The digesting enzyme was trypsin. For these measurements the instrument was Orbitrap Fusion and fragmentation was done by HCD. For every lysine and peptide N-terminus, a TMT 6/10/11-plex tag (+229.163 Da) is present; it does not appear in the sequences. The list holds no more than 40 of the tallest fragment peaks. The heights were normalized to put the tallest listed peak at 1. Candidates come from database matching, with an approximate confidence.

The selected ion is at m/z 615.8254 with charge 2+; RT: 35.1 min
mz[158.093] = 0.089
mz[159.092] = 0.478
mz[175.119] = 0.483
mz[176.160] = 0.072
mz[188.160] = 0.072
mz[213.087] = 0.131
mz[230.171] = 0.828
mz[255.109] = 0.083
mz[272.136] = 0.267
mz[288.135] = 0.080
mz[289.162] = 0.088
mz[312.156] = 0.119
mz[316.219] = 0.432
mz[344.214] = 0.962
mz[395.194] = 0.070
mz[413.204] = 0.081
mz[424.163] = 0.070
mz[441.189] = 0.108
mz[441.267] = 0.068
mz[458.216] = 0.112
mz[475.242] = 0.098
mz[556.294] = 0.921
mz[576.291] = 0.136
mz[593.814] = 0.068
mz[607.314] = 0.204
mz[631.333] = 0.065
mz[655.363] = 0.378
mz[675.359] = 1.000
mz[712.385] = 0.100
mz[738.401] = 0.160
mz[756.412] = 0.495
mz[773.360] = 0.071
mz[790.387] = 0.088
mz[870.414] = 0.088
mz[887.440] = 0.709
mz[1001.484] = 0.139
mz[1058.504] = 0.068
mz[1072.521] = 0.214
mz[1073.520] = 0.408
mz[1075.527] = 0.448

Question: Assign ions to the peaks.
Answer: 175.119 y1 +R | 289.162 y2 +N | 475.242 y3 +W | 576.291 y4 +T | 675.359 y5 +V | 790.387 y6 +D | 887.440 y7 +P | 344.214 b1 +N | 441.267 b2 +P | 556.294 b3 +D | 655.363 b4 +V | 756.412 b5 +T | 158.093 y1-17 | 272.136 y2-17 | 458.216 y3-17 | 773.360 y6-17 | 870.414 y7-17 | 738.401 b5-18 | 316.219 a1 | 607.314 p-17^2 | 213.087 internal-PD | 288.135 internal-TW | 312.156 internal-PDV | 413.204 internal-PDVT | 159.092 imm(W) | 230.171 tag ion

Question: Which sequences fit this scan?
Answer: NPDVTWNR - 99%